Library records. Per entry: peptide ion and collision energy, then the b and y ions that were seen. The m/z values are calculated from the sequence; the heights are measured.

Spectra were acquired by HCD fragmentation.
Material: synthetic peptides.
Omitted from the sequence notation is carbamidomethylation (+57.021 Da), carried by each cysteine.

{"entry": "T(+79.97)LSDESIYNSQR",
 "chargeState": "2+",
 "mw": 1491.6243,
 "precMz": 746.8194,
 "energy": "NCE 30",
 "data": [[175.12, 100, "y1"], [295.11, 80, "b2"], [303.18, 60, "y2"], [390.21, 170, "y3"], [504.25, 330, "y4"], [667.32, 999, "y5"], [780.40, 290, "y6"], [867.43, 659, "y7"], [996.47, 330, "y8"], [1111.50, 270, "y9"], [1198.53, 360, "y10"], [1311.62, 50, "y11"]]}

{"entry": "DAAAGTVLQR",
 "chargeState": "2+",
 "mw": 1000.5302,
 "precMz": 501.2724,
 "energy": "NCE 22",
 "data": [[175.12, 50, "y1"], [187.07, 420, "b2"], [258.11, 729, "b3"], [303.18, 80, "y2"], [329.15, 370, "b4"], [372.72, 30, "y7++"], [386.17, 90, "b5"], [408.24, 260, "y8++"], [416.26, 190, "y3"], [487.21, 50, "b6"], [515.33, 150, "y4"], [586.28, 30, "b7"], [616.38, 170, "y5"], [673.40, 999, "y6"], [699.37, 20, "b8"], [744.44, 719, "y7"], [815.47, 270, "y8"], [827.43, 20, "b9"]]}

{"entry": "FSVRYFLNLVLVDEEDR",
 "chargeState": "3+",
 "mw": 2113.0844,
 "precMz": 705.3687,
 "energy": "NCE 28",
 "data": [[175.12, 60, "y1"], [235.11, 20, "b2"], [290.15, 30, "y2"], [381.67, 20, "y6++"], [419.19, 40, "y3"], [438.21, 50, "y7++"], [457.25, 20, "b7++"], [487.74, 20, "y8++"], [490.28, 20, "b4"], [514.27, 280, "b8++"], [548.23, 140, "y4"], [570.81, 410, "b9++"], [620.35, 110, "b10++"], [663.26, 529, "y5"], [676.89, 30, "b11++"], [762.33, 669, "y6"], [800.41, 40, "b6"], [875.41, 999, "y7"], [913.49, 90, "b7"], [974.48, 250, "y8"], [1027.54, 360, "b8"], [1087.56, 20, "y9"], [1140.62, 340, "b9"], [1201.61, 20, "y10"], [1239.69, 160, "b10"], [1352.77, 30, "b11"]]}